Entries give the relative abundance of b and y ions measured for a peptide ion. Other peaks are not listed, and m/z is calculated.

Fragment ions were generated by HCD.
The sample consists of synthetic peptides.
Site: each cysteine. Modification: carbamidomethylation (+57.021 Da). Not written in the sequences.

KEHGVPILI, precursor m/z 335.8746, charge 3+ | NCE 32
```text
761.4304   13 [b7]
648.3464   6 [b6]
551.2936   90 [b5]
452.2252   14 [b4]
395.2037   8 [b3]
324.6768   61 [b6(2+)]
276.1505   24 [b5(2+)]
258.1448   7 [b2]
245.1860   11 [y2]
226.6162   4 [b4(2+)]
132.1019   100 [y1]
```

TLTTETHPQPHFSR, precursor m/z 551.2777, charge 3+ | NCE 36
```text
1106.5490   1 [y9]
1106.5476   1 [b10]
1005.5013   7 [y8]
868.4424   100 [y7]
771.3896   5 [y6]
719.3471   19 [y12(2+)]
668.8233   9 [y11(2+)]
643.3311   41 [y5]
618.2994   4 [y10(2+)]
553.7781   3 [y9(2+)]
553.7775   3 [b10(2+)]
546.2783   1 [y4]
546.2770   1 [b5]
503.2543   10 [y8(2+)]
434.7249   7 [y7(2+)]
409.2194   6 [y3]
322.1692   1 [y5(2+)]
262.1510   6 [y2]
215.1390   18 [b2]
175.1190   9 [y1]
```

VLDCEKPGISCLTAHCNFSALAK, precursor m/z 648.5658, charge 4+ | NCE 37
```text
1492.7035   10 [y13]
1332.6729   7 [y12]
1219.5889   27 [y11]
1118.5411   26 [y10]
1052.5193   10 [y19(2+)]
1047.5040   41 [y9]
987.9980   10 [y18(2+)]
923.9506   100 [y17(2+)]
910.4451   55 [y8]
875.4242   18 [y16(2+)]
793.7012   7 [y21(3+)]
790.3714   33 [y14(2+)]
755.3589   12 [y20(3+)]
750.4145   8 [y7]
746.8554   7 [y13(2+)]
745.3549   7 [b6]
659.0011   6 [y18(3+)]
636.3715   10 [y6]
616.3028   7 [y17(3+)]
610.2980   6 [y11(2+)]
559.7742   12 [y10(2+)]
524.2557   32 [y9(2+)]
489.3031   20 [y5]
402.2711   21 [y4]
331.2340   34 [y3]
328.1867   12 [b3]
218.1499   83 [y2]
213.1598   58 [b2]
147.1128   83 [y1]
```

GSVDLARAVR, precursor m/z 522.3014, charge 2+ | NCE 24
```text
869.4839   38 [b9]
770.4155   2 [b8]
699.3784   2 [b7]
450.2747   3 [y8(2+)]
400.7405   2 [y7(2+)]
359.1561   6 [b4]
345.2245   5 [y3]
343.2270   100 [y6(2+)]
286.6850   2 [y5(2+)]
244.1292   6 [b3]
175.1190   38 [y1]
```

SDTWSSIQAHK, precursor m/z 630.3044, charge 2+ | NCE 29
```text
1113.4960   3 [b10]
1057.5425   9 [y9]
956.4948   35 [y8]
770.4155   100 [y7]
683.3835   34 [y6]
596.3515   11 [y5]
586.7884   4 [y10(2+)]
577.2253   3 [b5]
529.2749   22 [y9(2+)]
490.1932   3 [b4]
483.2674   11 [y4]
478.7511   13 [y8(2+)]
385.7114   2 [y7(2+)]
355.2088   13 [y3]
304.1139   20 [b3]
284.1717   17 [y2]
203.0663   18 [b2]
147.1128   8 [y1]
```

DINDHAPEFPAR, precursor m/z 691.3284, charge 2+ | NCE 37
```text
1153.5385   4 [y10]
1136.5007   1 [b10]
1039.4956   6 [y9]
924.4686   18 [y8]
892.3795   1 [b8]
787.4097   41 [y7]
716.3726   100 [y6]
666.2842   9 [b6]
633.8149   1 [y11(2+)]
619.3198   5 [y5]
595.2471   16 [b5]
577.2729   2 [y10(2+)]
520.2514   1 [y9(2+)]
490.2773   30 [y4]
462.7379   3 [y8(2+)]
458.1881   4 [b4]
358.6899   2 [y6(2+)]
343.2088   15 [y3]
343.1612   4 [b3]
246.1561   1 [y2]
229.1183   10 [b2]
175.1190   19 [y1]
```

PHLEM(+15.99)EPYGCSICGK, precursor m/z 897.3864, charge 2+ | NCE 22
```text
1559.6538   17 [y13]
1446.5698   14 [y12]
1430.6079   16 [b12]
1317.5272   15 [y11]
1317.5238   15 [b11]
1230.4918   12 [b10]
1170.4918   12 [y10]
1041.4492   100 [y9]
1013.4397   13 [b8]
848.8600   62 [y14(2+)]
781.3331   13 [y7]
780.3306   16 [y13(2+)]
753.3236   68 [b6]
624.2810   19 [b5]
564.2810   10 [y5]
477.2490   40 [y4]
477.2456   40 [b4]
364.1649   39 [y3]
348.2030   16 [b3]
235.1190   98 [b2]
```

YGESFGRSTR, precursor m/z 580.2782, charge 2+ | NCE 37
```text
985.4374   8 [b9]
797.3577   6 [b7]
498.7465   21 [y9(2+)]
470.2358   15 [y8(2+)]
405.7145   77 [y7(2+)]
363.1987   19 [y3]
362.1985   6 [y6(2+)]
350.1347   18 [b3]
276.1666   5 [y2]
221.0921   64 [b2]
175.1190   100 [y1]
```

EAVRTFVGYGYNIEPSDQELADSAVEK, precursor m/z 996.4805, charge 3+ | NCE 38
```text
1599.7802   20 [b14]
1517.6965   6 [y14]
1470.7375   9 [b13]
1388.6539   46 [y13]
1357.6536   67 [b12]
1291.6012   13 [y12]
1243.6106   28 [b11]
1204.5692   9 [y11]
1089.5422   9 [y10]
1080.5472   100 [b10]
1023.5258   43 [b9]
961.4836   17 [y9]
860.4625   50 [b8]
832.4411   35 [y8]
803.4410   49 [b7]
735.8724   6 [b13(2+)]
719.3570   48 [y7]
704.3726   26 [b6]
694.8306   11 [y13(2+)]
648.3199   34 [y6]
557.3042   8 [b5]
540.7773   4 [b10(2+)]
533.2930   47 [y5]
456.2565   18 [b4]
446.2609   18 [y4]
375.2238   23 [y3]
300.1554   8 [b3]
276.1554   24 [y2]
201.0870   8 [b2]
147.1128   14 [y1]
```

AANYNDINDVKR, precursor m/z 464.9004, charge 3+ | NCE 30
```text
973.5061   57 [y8]
859.4632   36 [y7]
744.4363   50 [y6]
661.3284   34 [y11(2+)]
631.3522   100 [y5]
625.8098   44 [y10(2+)]
568.7884   84 [y9(2+)]
517.3093   29 [y4]
487.2567   78 [y8(2+)]
430.2352   40 [y7(2+)]
402.2823   22 [y3]
372.7218   18 [y6(2+)]
316.1797   16 [y5(2+)]
303.2139   22 [y2]
257.1244   23 [b3]
201.6448   8 [y3(2+)]
175.1190   73 [y1]
143.0815   82 [b2]
```

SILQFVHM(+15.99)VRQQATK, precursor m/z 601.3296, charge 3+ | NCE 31
```text
1114.5786   4 [y9]
977.5197   4 [y8]
830.4843   5 [y7]
801.4327   100 [y13(2+)]
777.9141   17 [b13(2+)]
744.8906   58 [y12(2+)]
731.4158   5 [y6]
680.8613   84 [y11(2+)]
678.3663   4 [b11(2+)]
607.3271   31 [y10(2+)]
575.3148   12 [y5]
557.7929   35 [y9(2+)]
489.2635   4 [y8(2+)]
442.2660   6 [b4]
319.1976   4 [y3]
314.2074   14 [b3]
248.1605   6 [y2]
201.1234   67 [b2]
147.1128   28 [y1]
```